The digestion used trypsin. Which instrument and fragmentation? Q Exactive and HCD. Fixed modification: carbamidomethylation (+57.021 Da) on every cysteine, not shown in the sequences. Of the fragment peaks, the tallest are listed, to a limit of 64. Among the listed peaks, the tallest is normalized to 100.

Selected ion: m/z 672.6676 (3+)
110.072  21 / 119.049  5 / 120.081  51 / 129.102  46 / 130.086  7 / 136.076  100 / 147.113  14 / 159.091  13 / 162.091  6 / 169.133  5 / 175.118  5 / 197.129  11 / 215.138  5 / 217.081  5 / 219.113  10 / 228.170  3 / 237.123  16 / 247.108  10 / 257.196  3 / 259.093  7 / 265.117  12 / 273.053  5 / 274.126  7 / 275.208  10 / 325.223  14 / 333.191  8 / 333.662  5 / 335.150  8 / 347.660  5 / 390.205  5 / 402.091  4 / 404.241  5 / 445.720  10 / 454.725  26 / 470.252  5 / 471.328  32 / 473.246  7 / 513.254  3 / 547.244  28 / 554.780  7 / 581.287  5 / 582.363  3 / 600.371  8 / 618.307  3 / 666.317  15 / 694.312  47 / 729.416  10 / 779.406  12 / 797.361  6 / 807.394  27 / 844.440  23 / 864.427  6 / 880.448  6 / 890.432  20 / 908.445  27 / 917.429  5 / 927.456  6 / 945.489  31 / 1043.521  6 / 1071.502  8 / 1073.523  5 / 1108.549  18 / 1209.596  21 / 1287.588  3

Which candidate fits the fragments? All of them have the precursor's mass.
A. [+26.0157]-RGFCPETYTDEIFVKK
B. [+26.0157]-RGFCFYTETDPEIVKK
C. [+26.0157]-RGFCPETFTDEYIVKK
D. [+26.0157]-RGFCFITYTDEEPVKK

Final answer: D, [+26.0157]-RGFCFITYTDEEPVKK. b and y ions with a match: 5 for A, 7 for B, 5 for C and 21 for D.

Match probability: 85%
Peak identities: imm. F 120.08 | y1-H2O 129.10 | y1-NH3 130.09 | imm. Y 136.08 | y1 147.11 | internal-PV-CO 169.13 | internal-PV 197.13 | internal-IT 215.14 | internal-TD 217.08 | internal-VK 228.17 | y2-H2O 257.20 | internal-EE 259.09 | b4-H2O²⁺ 265.12 | b4²⁺ 274.13 | y2 275.21 | internal-PVK 325.22 | b5²⁺ 347.66 | b7-H2O²⁺ 445.72 | b7²⁺ 454.73 | y4 471.33 | y8²⁺ 473.25 | b4 547.24 | y9²⁺ 554.78 | y5-H2O 582.36 | y5 600.37 | a5 666.32 | b5 694.31 | y6 729.42 | a6 779.41 | b6 807.39 | y7 844.44 | a7 880.45 | b7-H2O 890.43 | b7 908.45 | y15²⁺ 917.43 | y8 945.49 | b8 1071.50 | y9 1108.55 | y10 1209.60 | b10 1287.59